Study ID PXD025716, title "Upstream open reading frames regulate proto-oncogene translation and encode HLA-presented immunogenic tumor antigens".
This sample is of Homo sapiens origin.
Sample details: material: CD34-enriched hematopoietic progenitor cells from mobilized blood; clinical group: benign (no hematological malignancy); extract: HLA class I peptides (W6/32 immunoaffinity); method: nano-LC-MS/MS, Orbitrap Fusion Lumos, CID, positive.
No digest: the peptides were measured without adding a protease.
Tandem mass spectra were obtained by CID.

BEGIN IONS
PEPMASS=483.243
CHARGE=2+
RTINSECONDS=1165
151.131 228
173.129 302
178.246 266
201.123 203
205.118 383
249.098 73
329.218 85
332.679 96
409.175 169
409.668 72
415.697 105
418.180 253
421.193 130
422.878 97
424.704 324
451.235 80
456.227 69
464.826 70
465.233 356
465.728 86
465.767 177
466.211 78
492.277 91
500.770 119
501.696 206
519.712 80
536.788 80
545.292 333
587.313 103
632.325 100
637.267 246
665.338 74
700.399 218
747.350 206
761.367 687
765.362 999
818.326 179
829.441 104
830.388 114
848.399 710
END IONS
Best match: SLKSESESV [99%]
Modifications: none | Molecular formula: C39H68N10O18 | Monoisotopic mass: 964.4713 Da | Bond coverage: 6 of 8 | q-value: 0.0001 | Protein match: Bridging integrator 2 (BIN2, Q9UBW5) | Location: 285-293 | Residues whose order the peaks leave open: S1-L2, S4-E5
Identified fragments: 765.362 y7 | 848.399 b8 | 761.367 b7 | 205.118 y2 | 545.292 b5 | 424.704 b8²⁺ | 173.129 a2 | 637.267 y6 | 747.350 y7-H2O | 201.123 b2 | 421.193 y4 | 830.388 b8-H2O | 415.697 b8-H2O²⁺ | 632.325 b6 | 329.218 b3